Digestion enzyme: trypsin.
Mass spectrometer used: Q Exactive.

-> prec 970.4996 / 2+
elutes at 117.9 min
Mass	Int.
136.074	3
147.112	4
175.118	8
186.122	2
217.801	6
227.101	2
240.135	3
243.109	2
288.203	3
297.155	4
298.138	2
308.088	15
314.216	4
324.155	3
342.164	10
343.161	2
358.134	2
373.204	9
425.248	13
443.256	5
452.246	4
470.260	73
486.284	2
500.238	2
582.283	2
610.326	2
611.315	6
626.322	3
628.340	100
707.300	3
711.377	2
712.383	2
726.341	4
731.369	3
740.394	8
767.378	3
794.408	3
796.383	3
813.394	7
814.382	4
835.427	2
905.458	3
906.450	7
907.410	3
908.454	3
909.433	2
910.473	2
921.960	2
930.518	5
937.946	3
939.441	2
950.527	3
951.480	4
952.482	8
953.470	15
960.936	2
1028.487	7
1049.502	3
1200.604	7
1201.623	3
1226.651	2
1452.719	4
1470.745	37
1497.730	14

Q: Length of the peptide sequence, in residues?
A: It contains 17 residues.

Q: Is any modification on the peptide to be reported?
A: Negative.

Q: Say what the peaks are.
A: 147.112 [y1 +K]; 373.204 [y3 +PE]; 470.260 [y4 +P]; 1200.604 [y10]; 1497.730 [y13 +PEA]; 906.450 [y16++ +GKE]; 186.122 [b2 +KG]; 314.216 [b3 +K]; 443.256 [b4 +E]; 740.394 [b7 +PEA]; 950.527 [b9 +PI]; 1226.651 [b11 +LY]; 1470.745 [b13 +ED]; 452.246 [y4-H2O]; 425.248 [b4-H2O]; 1452.719 [b13-H2O]; 227.101 [internal EP]; 298.138 [internal PEA]; 324.155 [internal PPE]; 136.074 [Y immonium]

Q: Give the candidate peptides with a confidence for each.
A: KGKEPEAPILYEDPPEK - 0.90

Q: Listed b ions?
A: b2, b3, b4, b7, b9, b11 and b13.